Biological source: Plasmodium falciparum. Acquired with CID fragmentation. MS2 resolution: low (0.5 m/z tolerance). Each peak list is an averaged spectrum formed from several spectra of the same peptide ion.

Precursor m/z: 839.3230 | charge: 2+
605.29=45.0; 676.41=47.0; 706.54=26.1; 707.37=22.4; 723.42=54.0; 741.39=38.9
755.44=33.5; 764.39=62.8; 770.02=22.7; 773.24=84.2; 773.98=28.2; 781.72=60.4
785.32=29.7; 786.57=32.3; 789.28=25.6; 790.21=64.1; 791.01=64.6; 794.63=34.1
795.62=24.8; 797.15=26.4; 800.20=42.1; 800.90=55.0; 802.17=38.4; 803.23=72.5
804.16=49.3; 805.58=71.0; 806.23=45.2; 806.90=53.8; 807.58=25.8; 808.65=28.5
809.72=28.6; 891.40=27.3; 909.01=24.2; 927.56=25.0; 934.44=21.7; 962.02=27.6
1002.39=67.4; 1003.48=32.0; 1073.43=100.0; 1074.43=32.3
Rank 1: SHSSSSS[Phospho]VYASANAEN, 30%; alternatively SHSSSSSVY[Phospho]ASANAEN, 20%; alternatively SHSSSS[Phospho]SVYASANAEN, 10%; alternatively SHSSS[Phospho]SSVYASANAEN, 10%
Same sequence; the site is what is uncertain.
Labelled peaks under the best match: y6+ = 605.29, y7+ = 676.41, b9+ = 1002.39, b10+ = 1073.43, b8-H3PO4+ = 741.39, parent-H3PO4++ = 790.21, b9+ isotope = 1003.48, b10+ isotope = 1074.43